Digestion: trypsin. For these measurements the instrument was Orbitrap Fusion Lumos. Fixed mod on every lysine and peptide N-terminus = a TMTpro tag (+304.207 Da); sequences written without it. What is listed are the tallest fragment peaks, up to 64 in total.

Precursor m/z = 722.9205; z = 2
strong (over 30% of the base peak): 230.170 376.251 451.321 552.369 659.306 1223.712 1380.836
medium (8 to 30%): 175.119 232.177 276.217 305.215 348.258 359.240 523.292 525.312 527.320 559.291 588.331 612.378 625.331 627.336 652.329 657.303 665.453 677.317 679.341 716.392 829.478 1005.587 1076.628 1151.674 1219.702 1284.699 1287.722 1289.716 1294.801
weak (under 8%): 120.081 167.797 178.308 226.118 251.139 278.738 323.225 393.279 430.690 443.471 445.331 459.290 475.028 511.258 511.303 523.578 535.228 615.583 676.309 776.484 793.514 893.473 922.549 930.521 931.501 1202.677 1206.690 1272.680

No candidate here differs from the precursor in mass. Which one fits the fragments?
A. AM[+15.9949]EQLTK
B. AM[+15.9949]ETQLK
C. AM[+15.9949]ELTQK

AM[+15.9949]EQLTK, choice A. Matched b and y ions per candidate: 9 for A, 6 for B and 6 for C.

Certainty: confident
Interpreted peaks:
y1 451.32
y2 552.37
b1 376.25
whole tag 305.22
b4-CH4SO 716.39
b5-CH4SO 829.48
y3 665.45
y6-CH4SO 1005.59
a1 348.26
b2 523.29
b3-CH4SO 588.33
b3 652.33
y4 793.51
y5 922.55
b5 893.47
b6-CH4SO 930.52
y4-NH3 776.48
b2-CH4SO 459.29